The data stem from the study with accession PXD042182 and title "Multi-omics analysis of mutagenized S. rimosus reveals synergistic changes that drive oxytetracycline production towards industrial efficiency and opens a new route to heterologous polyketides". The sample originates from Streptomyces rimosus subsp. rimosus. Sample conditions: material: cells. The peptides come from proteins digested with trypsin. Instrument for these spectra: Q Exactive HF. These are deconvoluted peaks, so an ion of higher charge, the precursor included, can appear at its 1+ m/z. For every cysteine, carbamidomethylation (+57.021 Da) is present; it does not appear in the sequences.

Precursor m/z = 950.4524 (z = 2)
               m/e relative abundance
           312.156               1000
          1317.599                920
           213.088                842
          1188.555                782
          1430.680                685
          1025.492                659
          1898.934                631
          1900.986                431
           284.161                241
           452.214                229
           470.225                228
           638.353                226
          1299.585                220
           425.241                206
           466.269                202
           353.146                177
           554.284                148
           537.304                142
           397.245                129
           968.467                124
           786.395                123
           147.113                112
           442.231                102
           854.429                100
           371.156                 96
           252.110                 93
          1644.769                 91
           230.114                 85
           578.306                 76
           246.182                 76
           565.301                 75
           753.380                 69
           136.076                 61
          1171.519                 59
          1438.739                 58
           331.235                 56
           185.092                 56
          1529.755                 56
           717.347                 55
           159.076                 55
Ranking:
* SAPDVIEYGNTDTAGYVK, probability 99%
Modified residues: none
Chemical formula: C83H126N20O31
Calculated mass: 1898.8898 Da
Intensity explained: 81%
Backbone bonds with an ion: 15 of 17
From protein: ABC transporter-binding protein (SRIMR7_25510, A0ABY3Z5F7)
Position in protein: 98-115
Taxon: Streptomyces rimosus
Order taken from the database: S1-A2, G15-Y16
Peak annotations:
136.076: immonium Y
147.113: y1
159.076: b2
185.092: internal PD-CO
213.088: internal PD
230.114: internal TAG
246.182: y2
312.156: internal PDV
353.146: b4-H2O
371.156: b4
425.241: internal PDVI
442.231: a5
452.214: b5-H2O
466.269: y4
470.225: b5
537.304: y5
554.284: internal PDVIE
565.301: b6-H2O
638.353: y6
717.347: internal PDVIEY
753.380: y7
854.429: y8
968.467: y9
1025.492: y10
1171.519: y11-NH3
1188.555: y11
1299.585: y12-H2O
1317.599: y12
1430.680: y13
1529.755: y14
1644.769: y15